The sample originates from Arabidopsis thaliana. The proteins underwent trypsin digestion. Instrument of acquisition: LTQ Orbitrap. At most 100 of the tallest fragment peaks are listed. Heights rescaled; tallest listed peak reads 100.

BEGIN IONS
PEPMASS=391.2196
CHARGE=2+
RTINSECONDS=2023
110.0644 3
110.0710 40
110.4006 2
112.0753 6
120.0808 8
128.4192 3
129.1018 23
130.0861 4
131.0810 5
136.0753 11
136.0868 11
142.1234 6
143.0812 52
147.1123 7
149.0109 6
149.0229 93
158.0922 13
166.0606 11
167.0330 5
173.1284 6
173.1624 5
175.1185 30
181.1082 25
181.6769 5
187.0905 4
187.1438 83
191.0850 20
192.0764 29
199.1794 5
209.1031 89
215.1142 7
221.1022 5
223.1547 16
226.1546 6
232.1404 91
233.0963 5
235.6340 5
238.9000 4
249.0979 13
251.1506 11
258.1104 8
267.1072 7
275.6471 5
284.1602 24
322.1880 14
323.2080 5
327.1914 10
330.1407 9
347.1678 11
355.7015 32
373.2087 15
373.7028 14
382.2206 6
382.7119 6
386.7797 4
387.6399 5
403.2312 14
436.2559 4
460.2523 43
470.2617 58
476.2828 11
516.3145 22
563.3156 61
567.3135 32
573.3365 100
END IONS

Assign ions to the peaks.
175.1185 = y(1); 232.1404 = y(2); 347.1678 = y(3); 460.2523 = y(4); 573.3365 = y(5); 355.7015 = y(6)^2+; 209.1031 = b(2); 322.1880 = b(3); 158.0922 = y(1)-NH3; 215.1142 = y(2)-NH3; 330.1407 = y(3)-NH3; 181.1082 = a(2); 110.0710 = immonium H

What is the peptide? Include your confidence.
AHLLDGR, 99%

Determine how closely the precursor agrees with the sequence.
The m/z should be 391.2194 in theory, so the error is +0.5 ppm.

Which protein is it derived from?
26S proteasome non-ATPase regulatory subunit 2 homolog A (RPN1A, Q9SIV2), residues 350 to 356 (other genes whose proteins hold it: 3).

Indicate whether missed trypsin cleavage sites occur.
None were missed.